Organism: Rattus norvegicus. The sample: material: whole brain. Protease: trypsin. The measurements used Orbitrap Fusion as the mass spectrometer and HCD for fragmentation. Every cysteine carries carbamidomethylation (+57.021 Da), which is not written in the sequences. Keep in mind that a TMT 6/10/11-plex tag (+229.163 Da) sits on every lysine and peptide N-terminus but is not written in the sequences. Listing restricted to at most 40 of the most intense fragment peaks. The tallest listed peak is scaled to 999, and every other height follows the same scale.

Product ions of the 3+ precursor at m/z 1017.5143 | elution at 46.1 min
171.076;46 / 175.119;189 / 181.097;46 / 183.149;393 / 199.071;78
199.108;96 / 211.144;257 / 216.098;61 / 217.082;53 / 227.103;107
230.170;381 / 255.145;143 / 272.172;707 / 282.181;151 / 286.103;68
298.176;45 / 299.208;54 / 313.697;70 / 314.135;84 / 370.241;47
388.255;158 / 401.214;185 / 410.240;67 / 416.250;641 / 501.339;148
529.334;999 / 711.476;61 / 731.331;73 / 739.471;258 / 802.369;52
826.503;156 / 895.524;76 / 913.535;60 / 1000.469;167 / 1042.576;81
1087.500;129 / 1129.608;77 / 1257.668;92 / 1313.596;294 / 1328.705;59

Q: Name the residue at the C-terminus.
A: Arginine (R)

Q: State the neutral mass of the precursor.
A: By the relation M = (m/z − 1.00728) × 3, M is 3049.521 Da.

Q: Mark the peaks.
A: 175.119 (y1) | 272.172 (y2) | 401.214 (y3) | 731.331 (y7) | 802.369 (y8) | 1000.469 (y10) | 1087.500 (y11) | 1313.596 (y13) | 416.250 (b1) | 529.334 (b2) | 739.471 (b4) | 826.503 (b5) | 913.535 (b6) | 1042.576 (b7) | 1129.608 (b8) | 1257.668 (b9) | 1328.705 (b10) | 255.145 (y2-17) | 895.524 (b6-18) | 388.255 (a1) | 501.339 (a2) | 711.476 (a4) | 181.097 (int PT-18) | 183.149 (int IP-28) | 199.071 (int SE-18) | 199.108 (int PT) | 211.144 (int IP) | 216.098 (int SQ) | 217.082 (int SE) | 227.103 (int PE) | 282.181 (int APL) | 298.176 (int PLS) | 314.135 (int PES) | 410.240 (int QAPL) | 230.170 (tag ion)

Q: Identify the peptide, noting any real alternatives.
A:
1. WIPLSSESQAPLAQPESPTASAGDEPR (99%)

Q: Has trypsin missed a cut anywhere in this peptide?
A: No missed sites.

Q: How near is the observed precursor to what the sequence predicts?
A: Against the calculated m/z of 1017.5138, the error is +0.5 ppm.

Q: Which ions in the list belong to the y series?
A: y1, y2, y3, y7, y8, y10, y11 and y13.

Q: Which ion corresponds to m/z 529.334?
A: m/z 529.334 is identified as b2, representing the first 2 residues (WI), charge 1+.